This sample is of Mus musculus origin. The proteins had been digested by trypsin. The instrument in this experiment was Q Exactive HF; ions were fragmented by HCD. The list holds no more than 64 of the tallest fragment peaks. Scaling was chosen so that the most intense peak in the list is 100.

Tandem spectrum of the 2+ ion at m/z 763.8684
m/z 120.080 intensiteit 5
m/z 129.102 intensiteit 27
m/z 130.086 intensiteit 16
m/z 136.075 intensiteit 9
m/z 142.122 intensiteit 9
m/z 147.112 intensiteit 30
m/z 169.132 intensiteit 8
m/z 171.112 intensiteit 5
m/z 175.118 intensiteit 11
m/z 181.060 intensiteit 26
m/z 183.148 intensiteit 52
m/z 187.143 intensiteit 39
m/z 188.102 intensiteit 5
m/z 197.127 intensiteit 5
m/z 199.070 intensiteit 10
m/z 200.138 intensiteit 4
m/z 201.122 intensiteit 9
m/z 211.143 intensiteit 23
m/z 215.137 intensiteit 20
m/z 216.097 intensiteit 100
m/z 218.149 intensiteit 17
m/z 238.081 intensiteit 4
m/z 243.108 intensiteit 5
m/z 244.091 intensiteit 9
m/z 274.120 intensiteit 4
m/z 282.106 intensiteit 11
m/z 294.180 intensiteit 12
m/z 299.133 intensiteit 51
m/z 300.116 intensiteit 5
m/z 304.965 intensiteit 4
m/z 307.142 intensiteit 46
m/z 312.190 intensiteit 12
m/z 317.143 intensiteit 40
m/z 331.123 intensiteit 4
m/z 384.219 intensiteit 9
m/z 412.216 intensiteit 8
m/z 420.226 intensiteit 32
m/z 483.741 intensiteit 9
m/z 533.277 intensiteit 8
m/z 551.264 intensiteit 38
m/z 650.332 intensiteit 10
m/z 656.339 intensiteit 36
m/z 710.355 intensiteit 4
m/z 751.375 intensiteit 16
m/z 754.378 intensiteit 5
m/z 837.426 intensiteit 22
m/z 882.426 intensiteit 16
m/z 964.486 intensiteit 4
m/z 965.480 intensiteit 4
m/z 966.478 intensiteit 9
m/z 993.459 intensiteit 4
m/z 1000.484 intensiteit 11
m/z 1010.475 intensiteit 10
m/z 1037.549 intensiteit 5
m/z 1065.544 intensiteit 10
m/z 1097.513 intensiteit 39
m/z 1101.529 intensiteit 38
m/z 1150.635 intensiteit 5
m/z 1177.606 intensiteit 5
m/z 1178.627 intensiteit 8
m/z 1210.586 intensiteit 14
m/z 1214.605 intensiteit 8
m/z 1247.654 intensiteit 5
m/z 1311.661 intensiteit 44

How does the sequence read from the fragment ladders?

Precursor m/z 763.8684 at 2+ works out to 1525.722 Da neutral mass.

The y ladder begins at 19.018 (water plus a proton) and is read from the C-terminus:
y1 147.112: +128.094 = K
y2 307.142: +160.030 = C(+57.02)
y3 420.226: +113.084 = L/I
y4 551.264: +131.038 = M
y5 650.332: +99.068 = V
y6 751.375: +101.043 = T
y7 882.426: +131.051 = M
y8 1010.475: +128.049 = Q
y9 1097.513: +87.038 = S
y10 1210.586: +113.073 = L/I
The last y ion falls 316.14 short of MH+, which corresponds to perhaps C(+57.02) + R (order unknown)

Here is the b series, read from the N-terminus and starting from a proton (1.007):
b2 216.097: +215.090 = perhaps N + T, or Q + S (order unknown)
b3 317.143: +101.046 = T

What the steps support is [215.090]TLSQMTVMLC[+57.0215]K; they leave the rest open. Leu and Ile weigh the same, so both are written L.

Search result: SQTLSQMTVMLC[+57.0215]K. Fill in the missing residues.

SQ weighs 215.091, for the gap of 215.090.
Total: 1525.730 Da calculated, 1525.722 Da from the precursor.

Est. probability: 99%
Ion assignments: b2 216.097 | b3-H2O 299.133 | y2 307.142 | b3 317.143 | y9 1097.513 | int. TL-CO 187.143 | y4 551.264 | y3 420.226 | y1 147.112 | y1-H2O 129.102 | int. TL 215.137 | y1-NH3 130.086 | y6 751.375 | y7 882.426 | y10 1210.586 | y8 1010.475 | b2-NH3 199.070 | y5 650.332 | int. LS 201.122 | b4-H2O 412.216 | int. TL-H2O 197.127 | b3-NH3 300.116 | a2 188.102 | y8-NH3 993.459 | int. LC[+57.0215] 274.120